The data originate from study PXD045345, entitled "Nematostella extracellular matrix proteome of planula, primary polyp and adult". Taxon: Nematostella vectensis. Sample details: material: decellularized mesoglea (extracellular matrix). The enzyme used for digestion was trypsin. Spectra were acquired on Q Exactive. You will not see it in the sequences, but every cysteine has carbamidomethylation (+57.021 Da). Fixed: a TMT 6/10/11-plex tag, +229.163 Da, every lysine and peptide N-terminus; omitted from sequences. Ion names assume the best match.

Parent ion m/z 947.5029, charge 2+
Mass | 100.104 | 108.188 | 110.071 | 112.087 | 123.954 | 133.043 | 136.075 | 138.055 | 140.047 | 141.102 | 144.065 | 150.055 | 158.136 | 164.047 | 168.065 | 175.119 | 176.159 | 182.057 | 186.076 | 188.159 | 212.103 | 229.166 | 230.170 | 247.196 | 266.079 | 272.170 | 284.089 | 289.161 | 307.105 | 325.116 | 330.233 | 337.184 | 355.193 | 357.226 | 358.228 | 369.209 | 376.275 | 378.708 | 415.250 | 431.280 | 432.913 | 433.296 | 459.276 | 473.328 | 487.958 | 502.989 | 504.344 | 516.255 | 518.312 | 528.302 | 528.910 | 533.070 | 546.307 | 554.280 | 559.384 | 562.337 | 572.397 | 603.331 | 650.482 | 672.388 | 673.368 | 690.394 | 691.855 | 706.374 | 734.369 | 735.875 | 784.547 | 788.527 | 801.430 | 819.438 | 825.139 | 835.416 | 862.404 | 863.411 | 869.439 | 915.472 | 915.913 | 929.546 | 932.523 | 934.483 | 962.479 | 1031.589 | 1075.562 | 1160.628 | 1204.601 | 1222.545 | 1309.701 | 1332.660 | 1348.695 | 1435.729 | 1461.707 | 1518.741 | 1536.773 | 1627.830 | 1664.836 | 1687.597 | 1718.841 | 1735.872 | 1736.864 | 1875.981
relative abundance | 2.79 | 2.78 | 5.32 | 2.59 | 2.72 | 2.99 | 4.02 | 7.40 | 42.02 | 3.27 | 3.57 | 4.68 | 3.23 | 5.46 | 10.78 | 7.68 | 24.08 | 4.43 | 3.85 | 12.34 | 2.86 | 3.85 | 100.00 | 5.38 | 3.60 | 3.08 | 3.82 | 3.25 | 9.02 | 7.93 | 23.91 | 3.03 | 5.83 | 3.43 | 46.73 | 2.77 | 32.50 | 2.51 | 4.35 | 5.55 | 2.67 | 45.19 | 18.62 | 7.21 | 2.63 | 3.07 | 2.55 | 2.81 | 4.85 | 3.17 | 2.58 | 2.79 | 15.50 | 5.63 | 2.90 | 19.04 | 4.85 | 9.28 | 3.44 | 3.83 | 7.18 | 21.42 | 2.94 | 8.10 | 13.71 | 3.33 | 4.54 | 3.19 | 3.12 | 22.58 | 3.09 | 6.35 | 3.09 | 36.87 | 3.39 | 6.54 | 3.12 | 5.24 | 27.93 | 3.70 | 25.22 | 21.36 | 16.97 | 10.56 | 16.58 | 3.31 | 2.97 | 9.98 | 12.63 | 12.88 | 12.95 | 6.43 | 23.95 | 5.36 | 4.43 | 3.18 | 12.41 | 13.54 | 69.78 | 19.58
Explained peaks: y1 (376.275); y2 (433.296); y3 (562.337); y4 (690.394); y5 (819.438); y6 (932.523); y7 (1031.589); y8 (1160.628); y10 (1348.695); y11 (1435.729); y12 (1536.773); b1 (358.228); b2 (459.276); b3 (546.307); b4 (603.331); b5 (734.369); b6 (863.411); b7 (962.479); b8 (1075.562); b9 (1204.601); b10 (1332.660); b11 (1461.707); y4-18 (672.388); y4-17 (673.368); y5-18 (801.430); b3-18 (528.302); a1 (330.233); a2 (431.280); a3 (518.312); a5 (706.374); a6 (835.416); a7 (934.483); tag ion (230.170)
Top candidate: QTSGMEVLEQEGK [99%]
Modifications: only the fixed ones
Formula: C74[13C]8H138N18[15N]2O28S
Theoretical neutral mass: 1892.9919 Da
Error: -0.4 ppm
Explained intensity: 59%
Organism: Nematostella vectensis
Residues whose order the peaks leave open: none